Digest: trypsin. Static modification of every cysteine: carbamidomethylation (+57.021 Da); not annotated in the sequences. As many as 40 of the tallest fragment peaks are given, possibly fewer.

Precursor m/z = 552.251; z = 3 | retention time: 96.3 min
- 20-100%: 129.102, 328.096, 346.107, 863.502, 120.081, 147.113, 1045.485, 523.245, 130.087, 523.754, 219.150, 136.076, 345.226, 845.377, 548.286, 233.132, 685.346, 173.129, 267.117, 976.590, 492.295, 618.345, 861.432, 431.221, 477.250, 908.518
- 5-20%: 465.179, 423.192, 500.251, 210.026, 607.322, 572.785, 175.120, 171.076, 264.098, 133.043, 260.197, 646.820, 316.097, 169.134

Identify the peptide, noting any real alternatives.
ESM(+15.99)FVSLCHACGIK
Est. probability: 0.99

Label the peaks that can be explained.
m/z 120.081: imm(F)
m/z 129.102: y1-H2O
m/z 130.087: y1-NH3
m/z 133.043: imm(C(cam))
m/z 147.113: y1
m/z 260.197: y2
m/z 346.107: b3-H2O
m/z 423.192: y7^2
m/z 477.250: y4
m/z 523.245: y9^2
m/z 548.286: y5
m/z 572.785: y10^2
m/z 685.346: y6
m/z 845.377: y7
m/z 1045.485: y9